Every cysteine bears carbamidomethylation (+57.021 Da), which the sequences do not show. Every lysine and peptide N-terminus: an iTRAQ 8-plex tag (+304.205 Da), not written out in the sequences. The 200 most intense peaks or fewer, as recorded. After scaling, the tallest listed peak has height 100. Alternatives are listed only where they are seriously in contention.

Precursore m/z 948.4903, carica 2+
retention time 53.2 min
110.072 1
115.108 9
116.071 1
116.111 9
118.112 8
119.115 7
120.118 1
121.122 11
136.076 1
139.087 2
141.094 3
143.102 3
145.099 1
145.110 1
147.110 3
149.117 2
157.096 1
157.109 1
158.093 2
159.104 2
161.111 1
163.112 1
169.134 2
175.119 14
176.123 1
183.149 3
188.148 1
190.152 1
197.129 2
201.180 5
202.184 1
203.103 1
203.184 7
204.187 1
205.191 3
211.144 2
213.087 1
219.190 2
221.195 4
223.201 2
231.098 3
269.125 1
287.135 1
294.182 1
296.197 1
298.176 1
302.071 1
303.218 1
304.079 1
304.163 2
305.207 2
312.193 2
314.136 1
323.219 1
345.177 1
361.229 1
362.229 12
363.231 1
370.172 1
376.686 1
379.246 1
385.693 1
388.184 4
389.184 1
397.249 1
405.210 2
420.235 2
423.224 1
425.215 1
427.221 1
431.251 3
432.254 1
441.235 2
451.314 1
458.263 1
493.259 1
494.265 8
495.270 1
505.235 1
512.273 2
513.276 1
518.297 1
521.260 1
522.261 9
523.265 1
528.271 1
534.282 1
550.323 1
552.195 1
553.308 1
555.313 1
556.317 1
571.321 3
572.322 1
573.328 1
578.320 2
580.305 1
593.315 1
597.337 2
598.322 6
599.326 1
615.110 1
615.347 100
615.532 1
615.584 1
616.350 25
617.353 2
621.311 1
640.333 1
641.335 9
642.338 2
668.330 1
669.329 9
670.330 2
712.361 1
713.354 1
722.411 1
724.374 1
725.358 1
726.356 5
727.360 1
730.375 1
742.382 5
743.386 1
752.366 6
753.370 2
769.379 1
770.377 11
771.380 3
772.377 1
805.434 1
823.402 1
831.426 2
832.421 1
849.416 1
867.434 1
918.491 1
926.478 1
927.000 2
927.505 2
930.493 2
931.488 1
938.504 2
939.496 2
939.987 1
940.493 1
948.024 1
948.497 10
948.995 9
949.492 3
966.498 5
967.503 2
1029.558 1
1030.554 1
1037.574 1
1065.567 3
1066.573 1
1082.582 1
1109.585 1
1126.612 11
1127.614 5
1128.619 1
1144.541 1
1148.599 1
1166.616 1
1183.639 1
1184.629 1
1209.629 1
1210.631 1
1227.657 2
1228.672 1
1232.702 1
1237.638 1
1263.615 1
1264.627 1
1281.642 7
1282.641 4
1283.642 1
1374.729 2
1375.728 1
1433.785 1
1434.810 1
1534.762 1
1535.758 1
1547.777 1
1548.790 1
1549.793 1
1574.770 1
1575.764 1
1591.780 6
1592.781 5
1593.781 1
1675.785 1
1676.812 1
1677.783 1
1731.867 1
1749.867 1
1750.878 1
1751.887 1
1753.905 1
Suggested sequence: GCFTPVVTDPITER, 99%
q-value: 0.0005
Precursor neutral mass: 1894.966 Da
Stretches of unproven order: none
Fragment ions:
y5 615.35
y5 M+1 616.35
y1 175.12
b1 362.23
reporter 121.12
b4 770.38
y10 1126.61
precursor 2+ 948.50
precursor 2+ M+1 949.00
b3 669.33
b2 522.26
reporter 115.11
reporter 116.11
a3 641.34
reporter 118.11
a2 494.27
reporter 119.12
b9 1281.64
b4-H2O 752.37
y5-NH3 598.32
y10 M+1 1127.61
a4 742.38
b6 966.50
y3-NH3 388.18
b9 M+1 1282.64
b4 M+1 771.38
internal PI-CO 183.15
precursor 2+ M+2 949.49
b7 1065.57
internal TE 231.10
y5 M+2 617.35
y11 1227.66
y5-H2O 597.34
internal PVVTD 512.27
internal PIT 312.19
internal PI 211.14
y3 405.21
y7 831.43
y8 930.49
b6 M+1 967.50
b3 M+1 670.33
y12 1374.73
a6 938.50
internal PV 197.13
a3 M+1 642.34
y1-NH3 158.09
internal PV-CO 169.13
y2 304.16
internal PITE 441.24
b4-H2O M+1 753.37
precursor-H2O 2+ 939.50
a4 M+1 743.39
y12 M+1 1375.73
y5-NH3 M+1 599.33
y6 730.38
y13 1534.76
b7 M+1 1066.57
internal PVV 296.20
b2 M+1 523.27
y11 M+1 1228.67
a2 M+1 495.27
y8 M+1 931.49
internal PIT-H2O 294.18
y2-NH3 287.14
b1 M+1 363.23
internal TE-CO 203.10
y13 M+1 1535.76
y10 M+2 1128.62
y9 1029.56
b5 867.43
y6-NH3 713.35
b8 1166.62
b9 M+2 1283.64
y1 M+1 176.12
a7 1037.57
y10-NH3 1109.59
b9-H2O 1263.62
y3-NH3 M+1 389.18
reporter 120.12
y11-H2O 1209.63
y4 518.30
b4 M+2 772.38
y6-H2O 712.36
internal TPV 298.18
internal PVVTD M+1 513.28
internal TDP 314.14
b8-H2O 1148.60
internal TDPI 427.22
b5-H2O 849.42
b9-H2O M+1 1264.63
y1-H2O 157.11
y9 M+1 1030.55
internal DP 213.09
y11-H2O M+1 1210.63

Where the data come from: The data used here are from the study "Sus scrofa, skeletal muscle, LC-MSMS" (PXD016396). The sample was prepared from Sus scrofa domesticus. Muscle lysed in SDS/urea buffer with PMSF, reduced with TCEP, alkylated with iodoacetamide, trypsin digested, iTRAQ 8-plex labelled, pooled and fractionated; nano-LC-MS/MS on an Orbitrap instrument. Recorded for this sample: run type: fraction series; strain: Duroc x Landrace x Large White crossbred; material: longissimus dorsi skeletal muscle; multiplexed diets: control (1.31% lysine), lysine deficiency (0.83% lysine), lysine rescue, pooled reference; fraction: 14. Enzyme: trypsin. For these measurements the instrument was Orbitrap Fusion and fragmentation was done by HCD.